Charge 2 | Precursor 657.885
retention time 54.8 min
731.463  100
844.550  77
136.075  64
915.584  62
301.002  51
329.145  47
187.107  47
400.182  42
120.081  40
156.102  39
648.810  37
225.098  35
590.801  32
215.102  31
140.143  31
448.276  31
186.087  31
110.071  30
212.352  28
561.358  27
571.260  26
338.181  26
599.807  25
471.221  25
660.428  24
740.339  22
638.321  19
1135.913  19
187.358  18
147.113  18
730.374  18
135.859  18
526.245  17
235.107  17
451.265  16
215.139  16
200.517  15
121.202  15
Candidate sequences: {"DVNAAIAVIK[Lactyl]TK": "85%"}
Modified residues: lactylation on K10 | Formula: C58H103N15O19 | Monoisotopic mass: 1313.7555 Da | Share of listed intensity explained: 47% | Backbone bonds with an ion: 9 of 11 | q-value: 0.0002 | Order not fixed by the main ion series: D1-V2, K10-T11
Matched peaks:
731.463  100 (y6)
844.550  77 (y7)
136.075  64 (?)
915.584  62 (y8)
301.002  51 (?)
329.145  47 (b3)
187.107  47 (a2)
400.182  42 (b4)
120.081  40 (?)
156.102  39 (?)
648.810  37 (?)
225.098  35 (?)
590.801  32 (?)
215.102  31 (b2)
140.143  31 (?)
448.276  31 (y3)
186.087  31 (internal-NA)
110.071  30 (?)
212.352  28 (?)
561.358  27 (y4)
571.260  26 (?)
338.181  26 (?)
599.807  25 (?)
471.221  25 (b5)
660.428  24 (y5)
740.339  22 (?)
638.321  19 (b7-NH3)
1135.913  19 (?)
187.358  18 (?)
147.113  18 (y1)
730.374  18 (?)
135.859  18 (?)
526.245  17 (?)
235.107  17 (?)
451.265  16 (?)
215.139  16 (?)
200.517  15 (?)
121.202  15 (?)

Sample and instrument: The biological material was derived from Frankliniella sp. BIOUG14947-G11. The enzyme used for digestion was trypsin. Precursors were fragmented using HCD; instrument: Q Exactive HF.